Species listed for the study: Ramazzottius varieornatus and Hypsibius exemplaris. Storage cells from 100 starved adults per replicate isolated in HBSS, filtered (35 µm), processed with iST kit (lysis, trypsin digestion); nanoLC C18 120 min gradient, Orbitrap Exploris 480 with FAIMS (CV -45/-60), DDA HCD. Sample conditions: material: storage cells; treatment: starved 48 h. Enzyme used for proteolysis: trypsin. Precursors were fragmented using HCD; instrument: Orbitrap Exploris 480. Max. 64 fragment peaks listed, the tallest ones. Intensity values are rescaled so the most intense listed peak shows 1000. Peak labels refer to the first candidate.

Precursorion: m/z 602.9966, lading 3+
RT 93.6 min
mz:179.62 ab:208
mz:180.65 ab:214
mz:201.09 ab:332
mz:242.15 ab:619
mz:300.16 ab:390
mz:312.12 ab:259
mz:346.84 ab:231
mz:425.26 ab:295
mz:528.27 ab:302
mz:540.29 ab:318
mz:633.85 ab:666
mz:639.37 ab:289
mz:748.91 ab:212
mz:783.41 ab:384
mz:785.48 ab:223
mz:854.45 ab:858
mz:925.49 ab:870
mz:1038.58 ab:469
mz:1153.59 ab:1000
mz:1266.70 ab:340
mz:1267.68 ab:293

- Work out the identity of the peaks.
  425.26: y_3+ +HLR, 540.29: y_4+ +D, 639.37: y_5+ +V, 854.45: y_7+ +SQ, 925.49: y_8+ +A, 1038.58: y_9+ +L, 1153.59: y_10+ +D, 1266.70: y_11+ +I, 633.85: y_11++, 783.41: y_14++ +AEV, 242.15: b_2+ +IQ, 1267.68: b_12+, 201.09: int AE, 300.16: int AEV

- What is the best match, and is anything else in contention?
  IQAEVIDLASQVDHLR (prob. 0.99)

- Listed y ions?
  y3, y4, y5, y7, y8, y9, y10, y11 and y14.

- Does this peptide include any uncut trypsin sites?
  No missed sites.

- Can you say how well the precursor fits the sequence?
  Theoretical m/z 602.9951; mass error +2.4 ppm.